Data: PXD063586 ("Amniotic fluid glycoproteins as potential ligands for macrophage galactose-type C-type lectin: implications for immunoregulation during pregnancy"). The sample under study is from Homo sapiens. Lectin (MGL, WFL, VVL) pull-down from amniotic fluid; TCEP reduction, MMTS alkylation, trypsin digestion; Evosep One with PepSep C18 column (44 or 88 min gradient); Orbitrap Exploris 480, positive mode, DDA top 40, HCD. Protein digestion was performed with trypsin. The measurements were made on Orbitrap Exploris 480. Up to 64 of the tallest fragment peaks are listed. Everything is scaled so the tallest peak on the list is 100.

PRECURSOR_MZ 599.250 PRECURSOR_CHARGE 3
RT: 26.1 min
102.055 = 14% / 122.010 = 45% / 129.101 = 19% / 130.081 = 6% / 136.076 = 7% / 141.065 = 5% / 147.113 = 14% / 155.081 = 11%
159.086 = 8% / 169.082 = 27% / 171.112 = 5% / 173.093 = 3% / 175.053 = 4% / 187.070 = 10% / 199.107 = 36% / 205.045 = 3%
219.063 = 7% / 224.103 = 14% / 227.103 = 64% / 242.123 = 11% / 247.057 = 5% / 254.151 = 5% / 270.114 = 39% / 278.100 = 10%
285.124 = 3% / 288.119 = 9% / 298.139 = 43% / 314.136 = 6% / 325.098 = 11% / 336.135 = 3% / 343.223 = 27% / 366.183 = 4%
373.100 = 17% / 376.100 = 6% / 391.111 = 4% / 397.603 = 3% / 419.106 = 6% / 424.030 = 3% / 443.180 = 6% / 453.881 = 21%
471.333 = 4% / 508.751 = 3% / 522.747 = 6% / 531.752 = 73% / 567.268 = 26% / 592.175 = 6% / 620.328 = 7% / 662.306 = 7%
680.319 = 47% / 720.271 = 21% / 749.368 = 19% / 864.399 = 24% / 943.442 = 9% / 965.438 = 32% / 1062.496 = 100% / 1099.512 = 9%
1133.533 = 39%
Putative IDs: {"EGTC[Methylthio]PEAPTDEC[Methylthio]KPVK": 0.99}
PTMs: methylthio (MMTS) blocking on C4 and methylthio (MMTS) blocking on C12
Chemical formula: C72H118N18O27S4
Theoretical neutral mass: 1794.7297 Da
Matched intensity: 68%
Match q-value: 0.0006
Protein match: Serotransferrin (TF, P02787)
Residues: 347-362
Observed mass: 1794.728 Da
Order not fixed by the main ion series: E1-G2, P5-E6, K13-V15
Assignments: 1062.496 = y9 | 531.752 = y9 2+ | 227.103 = internal PE | 680.319 = y12 2+ | 298.139 = internal PEA | 1133.533 = y10 | 199.107 = internal PT | 965.438 = y8 | 567.268 = y10 2+ | 864.399 = y7 | 720.271 = internal PTDEC[Methylthio]K | 129.101 = y1-H2O | 749.368 = y6 | 147.113 = y1 | 102.055 = a1 | 187.070 = b2 | 278.100 = internal C[Methylthio]K | 288.119 = b3 | 219.063 = internal C[Methylthio]P-CO | 620.328 = y5 | 314.136 = internal PTD | 592.175 = internal PTDEC[Methylthio] | 376.100 = internal C[Methylthio]PE | 443.180 = internal PTDE | 419.106 = b4-H2O | 522.747 = y9-H2O 2+ | 171.112 = internal PT-CO | 247.057 = internal C[Methylthio]P | 471.333 = y4 | 366.183 = y6-H2O 2+